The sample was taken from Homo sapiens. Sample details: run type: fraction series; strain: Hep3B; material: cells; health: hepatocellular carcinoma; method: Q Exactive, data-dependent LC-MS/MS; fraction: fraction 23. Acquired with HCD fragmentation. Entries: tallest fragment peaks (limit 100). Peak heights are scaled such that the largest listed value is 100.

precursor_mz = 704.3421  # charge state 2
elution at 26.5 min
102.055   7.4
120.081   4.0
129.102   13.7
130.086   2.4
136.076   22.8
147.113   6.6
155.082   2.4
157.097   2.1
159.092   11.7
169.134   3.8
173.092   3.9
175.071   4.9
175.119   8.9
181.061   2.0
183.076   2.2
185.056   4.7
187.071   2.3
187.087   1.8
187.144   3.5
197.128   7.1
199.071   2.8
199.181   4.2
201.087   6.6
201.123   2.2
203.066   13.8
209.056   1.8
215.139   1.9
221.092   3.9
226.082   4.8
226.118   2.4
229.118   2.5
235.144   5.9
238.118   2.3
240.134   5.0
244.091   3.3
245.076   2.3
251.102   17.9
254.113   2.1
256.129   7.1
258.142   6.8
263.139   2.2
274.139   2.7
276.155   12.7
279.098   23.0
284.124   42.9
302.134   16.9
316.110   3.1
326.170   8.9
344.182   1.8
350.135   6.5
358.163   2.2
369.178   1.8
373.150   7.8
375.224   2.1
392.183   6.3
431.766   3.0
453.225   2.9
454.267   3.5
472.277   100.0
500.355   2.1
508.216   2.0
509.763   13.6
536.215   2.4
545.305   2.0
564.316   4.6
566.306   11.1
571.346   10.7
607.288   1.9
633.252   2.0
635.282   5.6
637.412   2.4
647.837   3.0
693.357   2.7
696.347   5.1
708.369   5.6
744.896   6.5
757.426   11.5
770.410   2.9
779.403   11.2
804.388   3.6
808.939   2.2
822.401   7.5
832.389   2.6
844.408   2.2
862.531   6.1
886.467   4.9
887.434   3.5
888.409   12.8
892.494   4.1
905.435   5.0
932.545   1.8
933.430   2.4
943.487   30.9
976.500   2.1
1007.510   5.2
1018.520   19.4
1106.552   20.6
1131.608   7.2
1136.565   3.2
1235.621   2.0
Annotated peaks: 147.113 (y1); 276.155 (y2); 375.224 (y3); 472.277 (y4); 571.346 (y5); 757.426 (y6); 886.467 (y7); 943.487 (y8); 1106.552 (y9); 203.066 (b2); 302.134 (b3); 129.102 (y1-H2O); 130.086 (y1-NH3); 258.142 (y2-H2O); 454.267 (y4-H2O); 185.056 (b2-H2O); 284.124 (b3-H2O); 633.252 (b6-H2O); 175.071 (a2); 274.139 (a3); 169.134 (VP-CO internal); 187.071 (GE internal); 197.128 (VP internal); 201.123 (VE-CO internal); 221.092 (YG internal); 229.118 (VE internal); 235.144 (VY-CO internal); 263.139 (VY internal); 326.170 (PVE internal); 350.135 (YGE internal); 373.150 (GEW internal); 536.215 (YGEW internal); 102.055 (Imm-E); 136.076 (Imm-Y); 159.092 (Imm-W)
Possible peptides:
1. DSVYGEWVPVEK - 99%
Modified residues: none
Precursor error: -1.5 ppm
Cleavages seen: 10 of 11
Source protein: Protein SON (SON, P18583)
Residues: 2189-2200
Precursor neutral mass: 1406.670 Da
Residues the ladder does not order: D1-S2